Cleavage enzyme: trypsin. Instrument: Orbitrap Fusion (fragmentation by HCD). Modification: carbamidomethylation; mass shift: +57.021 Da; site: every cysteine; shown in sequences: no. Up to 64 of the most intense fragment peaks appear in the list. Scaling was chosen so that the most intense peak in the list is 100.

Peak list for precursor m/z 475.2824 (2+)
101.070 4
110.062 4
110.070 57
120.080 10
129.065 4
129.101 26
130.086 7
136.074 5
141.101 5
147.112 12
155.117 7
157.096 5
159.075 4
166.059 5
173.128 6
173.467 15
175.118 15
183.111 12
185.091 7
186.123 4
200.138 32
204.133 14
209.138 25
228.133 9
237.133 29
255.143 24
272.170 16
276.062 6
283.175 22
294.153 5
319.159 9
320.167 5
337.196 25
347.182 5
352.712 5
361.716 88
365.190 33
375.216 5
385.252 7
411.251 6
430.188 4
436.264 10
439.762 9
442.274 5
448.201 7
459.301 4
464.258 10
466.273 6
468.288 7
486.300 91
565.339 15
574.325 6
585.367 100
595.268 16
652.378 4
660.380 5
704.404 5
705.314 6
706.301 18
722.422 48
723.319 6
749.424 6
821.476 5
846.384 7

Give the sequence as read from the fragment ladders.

Precursor: m/z 475.2824; charge: 2+; neutral mass: 948.550 Da.

y series, C-terminal residue first, counted from water plus a proton (19.018):
y1 175.118: +156.100 = R
y2 272.170: +97.052 = P
y3 385.252: +113.082 = L/I
y4 486.300: +101.048 = T
y5 585.367: +99.067 = V
y6 722.422: +137.055 = H
Step from the last y ion to MH+: 227.14 = a gap consistent with A + R, or L/I + N, or Q + V

Beginning at a proton (1.007), read the b ions from the N-terminus:
b ion 129.065: +128.058 = a gap consistent with Q, or A + G
b ion 228.133: +99.068 = V
b ion 365.190: +137.057 = H
b ion 464.258: +99.068 = V

So far the sequence reads <128.058>VHVTLPR, with masses in place of the unread parts. Any L could be I.

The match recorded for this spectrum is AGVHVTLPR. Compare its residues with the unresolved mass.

- AG: calculated 128.059, observed 128.058
Calculated mass 948.550 Da; observed 948.550 Da.

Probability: 99%
Ion assignments:
m/z 101.070: a2
m/z 110.070: imm. H
m/z 129.065: b2
m/z 129.101: int. GV-CO
m/z 157.096: int. GV
m/z 175.118: y1
m/z 200.138: a3
m/z 209.138: int. VH-CO
m/z 228.133: b3
m/z 237.133: int. VH
m/z 255.143: y2-NH3
m/z 272.170: y2
m/z 294.153: int. GVH
m/z 337.196: a4
m/z 347.182: b4-H2O
m/z 352.712: y6-H2O++
m/z 361.716: y6++
m/z 365.190: b4
m/z 385.252: y3
m/z 411.251: y7++
m/z 436.264: a5
m/z 439.762: y8++
m/z 464.258: b5
m/z 466.273: precursor-H2O++
m/z 468.288: y4-H2O
m/z 486.300: y4
m/z 585.367: y5
m/z 660.380: b7-H2O
m/z 722.422: y6